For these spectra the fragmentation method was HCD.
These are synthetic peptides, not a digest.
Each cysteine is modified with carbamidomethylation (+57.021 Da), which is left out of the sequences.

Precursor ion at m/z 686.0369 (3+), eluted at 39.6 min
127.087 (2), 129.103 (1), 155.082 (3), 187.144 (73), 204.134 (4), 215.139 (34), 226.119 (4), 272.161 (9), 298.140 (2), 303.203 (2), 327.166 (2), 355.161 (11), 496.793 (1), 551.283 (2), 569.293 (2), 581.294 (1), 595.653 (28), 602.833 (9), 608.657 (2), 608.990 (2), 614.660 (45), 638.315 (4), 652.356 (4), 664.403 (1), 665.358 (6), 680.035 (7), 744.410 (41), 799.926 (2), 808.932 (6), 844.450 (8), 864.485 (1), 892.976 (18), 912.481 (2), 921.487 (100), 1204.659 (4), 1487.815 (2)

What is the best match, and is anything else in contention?
TLGPAEPSVPDKEAFTLVGK
Confidence: 0.99

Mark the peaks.
127.087 int. GP-CO | 129.103 y1-H2O | 155.082 int. GP | 187.144 a2 | 204.134 y2 | 215.139 b2 | 226.119 int. GPA | 272.161 b3 | 298.140 int. PAE | 303.203 y3 | 355.161 int. GPAE | 496.793 y9^2 | 551.283 b6-H2O | 569.293 b6 | 581.294 int. PAEPSV | 595.653 y17^3 | 602.833 y11^2 | 614.660 y18^3 | 652.356 y19^3 | 664.403 y6 | 680.035 precursor-H2O^3 | 744.410 y14^2 | 799.926 y15-H2O^2 | 808.932 y15^2 | 844.450 y16^2 | 864.485 y8 | 892.976 y17^2 | 912.481 y18-H2O^2 | 921.487 y18^2 | 1204.659 y11 | 1487.815 y14